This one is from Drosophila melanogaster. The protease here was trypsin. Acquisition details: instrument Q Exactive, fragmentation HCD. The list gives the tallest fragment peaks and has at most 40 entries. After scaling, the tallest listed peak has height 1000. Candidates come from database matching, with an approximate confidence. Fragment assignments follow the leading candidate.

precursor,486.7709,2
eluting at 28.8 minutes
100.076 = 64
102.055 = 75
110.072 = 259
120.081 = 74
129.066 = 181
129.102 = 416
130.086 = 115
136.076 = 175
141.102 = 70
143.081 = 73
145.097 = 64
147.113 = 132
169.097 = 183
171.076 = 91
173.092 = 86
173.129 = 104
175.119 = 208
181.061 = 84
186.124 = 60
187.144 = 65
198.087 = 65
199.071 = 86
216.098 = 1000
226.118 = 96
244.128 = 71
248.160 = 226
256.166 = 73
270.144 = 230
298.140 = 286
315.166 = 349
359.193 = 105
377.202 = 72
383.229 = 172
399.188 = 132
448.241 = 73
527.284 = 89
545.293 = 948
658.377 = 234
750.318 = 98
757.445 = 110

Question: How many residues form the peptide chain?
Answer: 9 residues.

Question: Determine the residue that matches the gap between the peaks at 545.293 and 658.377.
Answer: Between the peaks lies a gap of 113.084, matching leucine or isoleucine (L/I), for which the residue mass is 113.084.

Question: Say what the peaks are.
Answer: 147.113 y1 +K, 248.160 y2 +T, 377.202 y3 +E, 448.241 y4 +A, 545.293 y5 +P, 658.377 y6 +I, 757.445 y7 +V, 216.098 b2 +TN, 315.166 b3 +V, 129.102 y1-H2O, 130.086 y1-NH3, 359.193 y3-H2O, 527.284 y5-H2O, 198.087 b2-H2O, 199.071 b2-NH3, 298.140 b3-NH3, 141.102 internal PA-CO, 169.097 internal PA, 399.188 internal PAET, 102.055 immonium E

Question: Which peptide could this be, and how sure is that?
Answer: TNVIPAETK 99%

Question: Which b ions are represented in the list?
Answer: b2 and b3.

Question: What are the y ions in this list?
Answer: y1, y2, y3, y4, y5, y6 and y7.

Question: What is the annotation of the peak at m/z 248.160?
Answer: The signal at m/z 248.160 is annotated y2: the last 2 residues (TK), charge 1+.

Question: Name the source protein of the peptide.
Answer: MAP/microtubule affinity-regulating kinase 3 (par-1, E1JGN0), residues 987 to 995.